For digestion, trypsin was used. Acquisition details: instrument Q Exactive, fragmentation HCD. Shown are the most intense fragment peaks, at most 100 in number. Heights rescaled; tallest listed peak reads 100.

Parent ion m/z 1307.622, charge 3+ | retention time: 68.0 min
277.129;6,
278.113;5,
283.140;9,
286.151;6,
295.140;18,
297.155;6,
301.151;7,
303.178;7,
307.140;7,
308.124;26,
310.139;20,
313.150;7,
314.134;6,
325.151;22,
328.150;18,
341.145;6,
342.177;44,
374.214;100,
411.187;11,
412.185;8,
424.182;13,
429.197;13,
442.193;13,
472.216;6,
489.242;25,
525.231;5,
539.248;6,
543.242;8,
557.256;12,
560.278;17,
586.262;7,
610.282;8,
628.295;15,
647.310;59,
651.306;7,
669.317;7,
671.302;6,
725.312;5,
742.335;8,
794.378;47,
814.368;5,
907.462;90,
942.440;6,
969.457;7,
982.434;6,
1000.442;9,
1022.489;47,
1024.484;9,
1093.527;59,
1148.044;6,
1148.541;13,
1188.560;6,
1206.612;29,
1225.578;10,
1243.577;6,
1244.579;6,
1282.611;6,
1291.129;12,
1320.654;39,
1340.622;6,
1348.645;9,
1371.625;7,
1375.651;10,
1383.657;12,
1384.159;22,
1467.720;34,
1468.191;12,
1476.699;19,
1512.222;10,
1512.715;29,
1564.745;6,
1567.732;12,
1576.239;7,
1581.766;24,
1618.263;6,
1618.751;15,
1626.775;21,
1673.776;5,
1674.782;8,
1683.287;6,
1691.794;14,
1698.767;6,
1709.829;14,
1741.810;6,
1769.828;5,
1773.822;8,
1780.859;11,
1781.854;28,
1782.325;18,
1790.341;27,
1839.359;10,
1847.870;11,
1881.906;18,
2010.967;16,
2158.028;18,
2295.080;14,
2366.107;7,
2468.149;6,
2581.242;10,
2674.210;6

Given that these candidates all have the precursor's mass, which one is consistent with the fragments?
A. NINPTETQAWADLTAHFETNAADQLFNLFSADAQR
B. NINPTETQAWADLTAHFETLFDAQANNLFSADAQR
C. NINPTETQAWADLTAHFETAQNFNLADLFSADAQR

Answer C: NINPTETQAWADLTAHFETAQNFNLADLFSADAQR.

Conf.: near certain
Labelled peaks: 283.140 -> int(TQA-H2O), 286.151 -> y2-NH3, 295.140 -> int(NPT-H2O), 301.151 -> int(TQA), 303.178 -> y2, 310.139 -> int(PTE-H2O), 313.150 -> int(NPT), 325.151 -> b3-NH3, 328.150 -> int(PTE), 342.177 -> b3, 374.214 -> y3, 429.197 -> int(PTET), 442.193 -> int(NPTE), 472.216 -> y4-NH3, 489.242 -> y4, 557.256 -> int(PTETQ), 560.278 -> y5, 628.295 -> int(PTETQA), 647.310 -> y6, 651.306 -> b6-H2O, 669.317 -> b6, 794.378 -> y7, 907.462 -> y8, 969.457 -> b9, 1022.489 -> y9, 1093.527 -> y10, 1148.044 -> y20^2+, 1148.541 -> y20^2+ iso1, 1206.612 -> y11, 1225.578 -> y22-NH3^2+, 1320.654 -> y12, 1383.657 -> y25^2+, 1384.159 -> y25^2+ iso1, 1467.720 -> y13, 1468.191 -> y26-NH3^2+, 1476.699 -> y26^2+, 1512.222 -> y27^2+, 1512.715 -> y27^2+ iso1, 1564.745 -> y14-NH3, 1567.732 -> y28-NH3^2+, 1576.239 -> y28^2+, 1581.766 -> y14, 1618.263 -> y29-NH3^2+, 1618.751 -> y29-NH3^2+ iso1, 1626.775 -> b15, 1709.829 -> y15, 1741.810 -> y31^2+, 1780.859 -> y16, 1790.341 -> y32^2+, 1881.906 -> y17, 2010.967 -> y18, 2158.028 -> y19, 2295.080 -> y20, 2366.107 -> y21